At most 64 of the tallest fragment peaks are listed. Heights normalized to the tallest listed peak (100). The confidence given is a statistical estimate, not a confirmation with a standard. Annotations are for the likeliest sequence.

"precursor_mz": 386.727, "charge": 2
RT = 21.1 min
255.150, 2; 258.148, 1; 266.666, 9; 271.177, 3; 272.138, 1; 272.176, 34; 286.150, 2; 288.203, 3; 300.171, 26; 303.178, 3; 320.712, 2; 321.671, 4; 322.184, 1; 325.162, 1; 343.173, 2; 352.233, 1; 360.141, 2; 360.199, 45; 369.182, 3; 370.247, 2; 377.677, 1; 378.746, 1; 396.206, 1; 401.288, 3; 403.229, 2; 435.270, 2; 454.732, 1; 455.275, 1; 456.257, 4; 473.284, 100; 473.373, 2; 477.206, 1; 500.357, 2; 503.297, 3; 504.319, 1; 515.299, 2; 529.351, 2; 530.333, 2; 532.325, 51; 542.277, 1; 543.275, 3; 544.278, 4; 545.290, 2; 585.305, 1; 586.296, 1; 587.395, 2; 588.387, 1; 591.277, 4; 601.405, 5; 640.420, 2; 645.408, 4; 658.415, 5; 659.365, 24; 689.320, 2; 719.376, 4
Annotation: 303.178 [y(3) +AGR]; 360.199 [y(4) +G]; 473.284 [y(5) +I]; 659.365 [y(6) +W]; 300.171 [b(2) +LW]; 286.150 [y(3)-NH3]; 343.173 [y(4)-NH3]; 456.257 [y(5)-NH3]; 321.671 [y(6)-NH3²⁺]; 272.176 [a(2)]
Interpretation: LWIGAGR
Assignment confidence: 99%
Other possibilities: nothing close
PTMs: none; Elemental formula: C36H57N11O8; Calculated monoisotopic mass: 771.4392 Da; Source protein: DEAD-box ATP-dependent RNA helicase RhpA (deaD, Q1D5I0); Position in protein: 529-535; Protein's organism: Myxococcus xanthus; Neutral mass: 771.439 Da

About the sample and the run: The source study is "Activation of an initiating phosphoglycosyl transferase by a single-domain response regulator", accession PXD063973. Source organism: Myxococcus xanthus DK 1622. Recorded for this sample: strain: DK1622 background; material: cells. The sample was digested using trypsin. Fragmentation: HCD; instrument: Orbitrap Exploris 480.